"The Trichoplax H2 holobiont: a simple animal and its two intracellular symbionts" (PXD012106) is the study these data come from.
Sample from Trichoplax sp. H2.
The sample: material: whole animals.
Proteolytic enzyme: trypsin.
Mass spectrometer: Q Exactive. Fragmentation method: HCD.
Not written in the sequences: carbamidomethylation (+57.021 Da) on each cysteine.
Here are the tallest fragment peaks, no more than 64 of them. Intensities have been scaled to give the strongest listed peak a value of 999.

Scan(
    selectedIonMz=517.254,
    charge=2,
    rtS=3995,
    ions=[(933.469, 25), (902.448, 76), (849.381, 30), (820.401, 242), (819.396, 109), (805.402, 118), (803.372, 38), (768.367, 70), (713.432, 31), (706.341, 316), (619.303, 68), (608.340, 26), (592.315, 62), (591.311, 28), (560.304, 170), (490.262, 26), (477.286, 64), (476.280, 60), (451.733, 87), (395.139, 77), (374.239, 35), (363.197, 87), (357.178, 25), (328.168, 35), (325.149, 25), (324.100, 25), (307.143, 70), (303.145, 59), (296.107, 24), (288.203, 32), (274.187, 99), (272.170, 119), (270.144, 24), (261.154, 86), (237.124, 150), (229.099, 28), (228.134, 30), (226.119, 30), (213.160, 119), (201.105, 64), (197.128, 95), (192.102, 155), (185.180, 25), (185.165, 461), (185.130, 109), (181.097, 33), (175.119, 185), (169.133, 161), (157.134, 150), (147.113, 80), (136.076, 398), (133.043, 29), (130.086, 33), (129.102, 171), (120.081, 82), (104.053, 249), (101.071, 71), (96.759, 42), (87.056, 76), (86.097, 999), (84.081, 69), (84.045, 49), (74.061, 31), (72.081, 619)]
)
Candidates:
1. MPVSESEVR: 99%
Modifications: none; Elemental formula: C42H72N12O16S; Monoisotopic mass: 1032.4910 Da; Bond coverage: 7 of 8; From protein: BRO1 domain-containing protein (TRIADDRAFT_38299, B3S8N5); Stretches of unproven order: S6-E7
Peak labels:
mz,ion
175.119,y1 +R
274.187,y2 +V
490.262,y4 +SE
619.303,y5 +E
706.341,y6 +S
805.402,y7 +V
902.448,y8 +P
451.733,y8(2+)
229.099,b2 +MP
328.168,b3 +V
237.124,y4-NH3(2+)
201.105,a2
72.081,imm. V
84.045,imm. E-H2O
104.053,imm. M
Probable co-eluting peptide: VLNNDLSTR (2+), giving b2 213.160, y3 363.197, y4 476.280, y5 591.311, y7 819.396